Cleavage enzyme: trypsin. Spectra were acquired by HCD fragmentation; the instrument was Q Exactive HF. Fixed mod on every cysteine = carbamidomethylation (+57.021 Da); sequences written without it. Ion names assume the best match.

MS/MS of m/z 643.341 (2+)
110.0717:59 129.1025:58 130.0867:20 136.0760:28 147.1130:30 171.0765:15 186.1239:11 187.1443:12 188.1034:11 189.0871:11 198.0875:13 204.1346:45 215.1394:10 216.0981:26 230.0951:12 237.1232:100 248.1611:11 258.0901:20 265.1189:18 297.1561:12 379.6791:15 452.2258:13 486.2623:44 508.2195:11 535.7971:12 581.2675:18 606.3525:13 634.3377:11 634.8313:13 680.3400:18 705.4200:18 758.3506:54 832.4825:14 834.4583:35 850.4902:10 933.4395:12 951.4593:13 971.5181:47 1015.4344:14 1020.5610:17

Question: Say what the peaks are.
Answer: 147.1130 [y1], 204.1346 [y2], 606.3525 [y6], 705.4200 [y7], 834.4583 [y8], 971.5181 [y9], 486.2623 [y9^2], 535.7971 [y10^2], 216.0981 [b2], 452.2258 [b4], 581.2675 [b5], 680.3400 [b6], 129.1025 [y1-18], 130.0867 [y1-17], 186.1239 [y2-18], 198.0875 [b2-18], 297.1561 [b3-18], 951.4593 [b9-18], 188.1034 [a2], 634.3377 [p-18^2], 634.8313 [p-17^2], 171.0765 [internal-TS-18], 189.0871 [internal-TS], 110.0717 [H immonium]

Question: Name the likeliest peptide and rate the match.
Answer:
#1 NTVHEVTTSIGK [99%]